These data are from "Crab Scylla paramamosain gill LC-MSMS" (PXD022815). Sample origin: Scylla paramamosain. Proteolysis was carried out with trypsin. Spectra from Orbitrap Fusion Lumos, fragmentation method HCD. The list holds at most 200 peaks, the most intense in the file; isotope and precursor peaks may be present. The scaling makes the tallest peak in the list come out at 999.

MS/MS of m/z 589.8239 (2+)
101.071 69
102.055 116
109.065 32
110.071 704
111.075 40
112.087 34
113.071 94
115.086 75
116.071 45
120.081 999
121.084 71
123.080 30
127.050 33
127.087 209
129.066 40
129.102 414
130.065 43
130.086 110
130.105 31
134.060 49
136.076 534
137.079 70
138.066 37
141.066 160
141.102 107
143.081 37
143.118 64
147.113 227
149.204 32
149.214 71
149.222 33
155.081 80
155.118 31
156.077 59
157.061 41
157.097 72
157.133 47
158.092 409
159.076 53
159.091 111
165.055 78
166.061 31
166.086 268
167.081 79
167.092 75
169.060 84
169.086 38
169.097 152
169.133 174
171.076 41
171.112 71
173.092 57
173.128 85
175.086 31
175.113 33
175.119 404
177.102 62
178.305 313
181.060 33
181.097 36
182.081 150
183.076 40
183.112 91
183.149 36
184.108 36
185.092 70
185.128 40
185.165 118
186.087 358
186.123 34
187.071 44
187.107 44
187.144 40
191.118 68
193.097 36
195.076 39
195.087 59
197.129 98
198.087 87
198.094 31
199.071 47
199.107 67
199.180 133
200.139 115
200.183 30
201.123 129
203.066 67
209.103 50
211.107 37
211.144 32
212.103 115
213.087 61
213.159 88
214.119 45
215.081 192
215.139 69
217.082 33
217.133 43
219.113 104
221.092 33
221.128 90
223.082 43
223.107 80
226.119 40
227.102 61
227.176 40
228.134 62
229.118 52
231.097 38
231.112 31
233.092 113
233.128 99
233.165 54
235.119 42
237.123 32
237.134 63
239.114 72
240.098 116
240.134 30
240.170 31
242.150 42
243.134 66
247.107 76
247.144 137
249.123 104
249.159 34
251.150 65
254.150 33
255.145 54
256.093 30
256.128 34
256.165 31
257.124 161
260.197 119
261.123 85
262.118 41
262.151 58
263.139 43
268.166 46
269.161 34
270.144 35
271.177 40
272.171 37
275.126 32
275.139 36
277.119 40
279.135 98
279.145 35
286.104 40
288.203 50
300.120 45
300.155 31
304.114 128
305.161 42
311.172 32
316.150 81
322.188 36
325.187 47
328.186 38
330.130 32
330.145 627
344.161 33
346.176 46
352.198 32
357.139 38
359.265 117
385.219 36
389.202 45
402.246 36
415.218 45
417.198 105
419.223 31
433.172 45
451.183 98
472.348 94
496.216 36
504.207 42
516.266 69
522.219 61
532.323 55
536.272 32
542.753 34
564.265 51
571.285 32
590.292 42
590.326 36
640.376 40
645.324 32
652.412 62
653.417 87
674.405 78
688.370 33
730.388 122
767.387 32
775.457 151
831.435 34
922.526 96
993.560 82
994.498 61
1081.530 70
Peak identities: 147.11 = y1 +K; 260.20 = y2 +L; 359.27 = y3 +V; 472.35 = y4 +I; 674.41 = y6 +SD; 775.46 = y7 +T; 922.53 = y8 +F; 993.56 = y9 +A; 186.09 = b2 +NA; 257.12 = b3 +A; 129.10 = y1-H2O; 130.09 = y1-NH3; 169.06 = b2-NH3; 239.11 = b3-H2O; 240.10 = b3-NH3; 158.09 = a2; 286.10 = internal TSD-H2O; 304.11 = internal TSD; 316.15 = internal SDI; 328.19 = internal DIV; 415.22 = internal SDIV; 417.20 = internal TSDI; 451.18 = internal FTSD; 120.08 = imm(F); 121.08 = imm(F) 13C; 130.11 = y1-H2O 13C
Best hit: NAAFTSDIVLK, 0.99
Share of listed intensity explained: 25%
Bonds covered: 8 of 10
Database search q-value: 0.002
Protein match: NAD(P) transhydrogenase, mitochondrial (O3P69_012893, A0AAW0TS36)
Residues: 117-127
Taxon: Scylla paramamosain
Measured neutral mass: 1177.633 Da